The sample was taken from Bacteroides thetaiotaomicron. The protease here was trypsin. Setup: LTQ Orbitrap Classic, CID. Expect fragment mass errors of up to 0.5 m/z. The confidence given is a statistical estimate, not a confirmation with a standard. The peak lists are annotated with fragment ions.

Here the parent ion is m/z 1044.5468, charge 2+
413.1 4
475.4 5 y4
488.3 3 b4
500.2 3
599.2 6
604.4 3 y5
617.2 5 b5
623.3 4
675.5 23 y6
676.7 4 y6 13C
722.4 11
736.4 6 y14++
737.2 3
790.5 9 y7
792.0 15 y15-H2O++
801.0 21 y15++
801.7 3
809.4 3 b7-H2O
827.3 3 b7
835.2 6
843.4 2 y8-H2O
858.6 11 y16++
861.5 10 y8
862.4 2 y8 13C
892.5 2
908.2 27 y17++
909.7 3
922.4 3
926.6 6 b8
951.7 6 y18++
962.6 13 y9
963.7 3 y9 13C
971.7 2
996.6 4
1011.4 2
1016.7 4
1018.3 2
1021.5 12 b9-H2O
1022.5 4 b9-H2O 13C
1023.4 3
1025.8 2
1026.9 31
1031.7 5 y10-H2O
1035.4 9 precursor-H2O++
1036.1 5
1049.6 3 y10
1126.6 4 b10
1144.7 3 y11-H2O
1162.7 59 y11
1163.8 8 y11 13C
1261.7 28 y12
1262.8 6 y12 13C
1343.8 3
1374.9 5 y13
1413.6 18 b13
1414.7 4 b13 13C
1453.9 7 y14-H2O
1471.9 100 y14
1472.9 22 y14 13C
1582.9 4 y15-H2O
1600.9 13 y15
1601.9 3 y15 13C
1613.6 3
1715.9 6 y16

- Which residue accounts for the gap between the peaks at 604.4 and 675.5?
  Difference 71.1, in line with alanine (A) (residue mass 71.0).

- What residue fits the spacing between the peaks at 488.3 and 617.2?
  Between the peaks lies a gap of 128.9, matching glutamate (E), for which the residue mass is 129.0.

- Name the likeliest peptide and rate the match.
  WSVDEPIVISTADAESLKK
Certainty: 99%

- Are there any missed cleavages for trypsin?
  1: after K18.

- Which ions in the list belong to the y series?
  y4, y5, y6, y7, y8, y9, y10, y11, y12, y13, y14, y15, y16, y17 and y18.

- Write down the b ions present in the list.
  b4, b5, b7, b8, b10 and b13.